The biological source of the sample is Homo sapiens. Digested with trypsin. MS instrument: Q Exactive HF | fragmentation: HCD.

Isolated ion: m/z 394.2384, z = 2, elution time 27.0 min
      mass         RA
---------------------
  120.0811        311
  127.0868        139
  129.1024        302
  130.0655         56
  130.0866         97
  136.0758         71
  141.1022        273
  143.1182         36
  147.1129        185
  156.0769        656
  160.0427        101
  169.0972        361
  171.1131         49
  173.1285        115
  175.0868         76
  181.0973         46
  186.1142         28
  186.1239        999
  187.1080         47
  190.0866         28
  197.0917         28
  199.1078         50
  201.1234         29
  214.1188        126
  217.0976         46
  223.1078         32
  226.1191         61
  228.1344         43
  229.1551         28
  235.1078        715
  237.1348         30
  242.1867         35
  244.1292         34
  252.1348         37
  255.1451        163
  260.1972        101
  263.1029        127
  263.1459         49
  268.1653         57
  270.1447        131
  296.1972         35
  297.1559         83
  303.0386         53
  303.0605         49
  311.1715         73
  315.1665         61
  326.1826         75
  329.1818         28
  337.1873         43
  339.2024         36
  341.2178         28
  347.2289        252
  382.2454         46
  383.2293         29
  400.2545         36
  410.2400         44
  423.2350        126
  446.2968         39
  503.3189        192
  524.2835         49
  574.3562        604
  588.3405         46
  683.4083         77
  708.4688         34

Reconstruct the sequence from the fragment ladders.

Precursor neutral mass is 786.462 Da (m/z 394.2384, charge state 2+).

y series (read from the C-terminus; start 19.018, water plus a proton):
y1 147.1129: +128.0951 = K
y2 260.1972: +113.0843 = L/I
y3 347.2289: +87.0317 = S
y4 446.2968: +99.0679 = V
y5 503.3189: +57.0221 = G
y6 574.3562: +71.0373 = A
Last y -> MH+ (whole peptide): 213.11 = tentatively G + R, or N + V, order unknown

These steps get as far as (213.11 Da)AGVSLK, leaving the gaps open. Read L as L or I.

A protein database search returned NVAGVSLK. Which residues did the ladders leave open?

NV weighs 213.111, for the gap of 213.11.
Whole peptide: calculated 786.460 Da, measured 786.462.

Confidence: 0.99
Marked peaks: 147.1129 = y1 +K | 260.1972 = y2 +L | 347.2289 = y3 +S | 446.2968 = y4 +V | 503.3189 = y5 +G | 574.3562 = y6 +A | 214.1188 = b2 +NV | 129.1024 = y1-H2O | 130.0866 = y1-NH3 | 242.1867 = y2-H2O | 197.0917 = b2-NH3 | 423.2350 = b5-H2O | 186.1239 = a2 | 226.1191 = internal GVS-H2O | 228.1344 = internal VAG | 244.1292 = internal GVS | 315.1665 = internal AGVS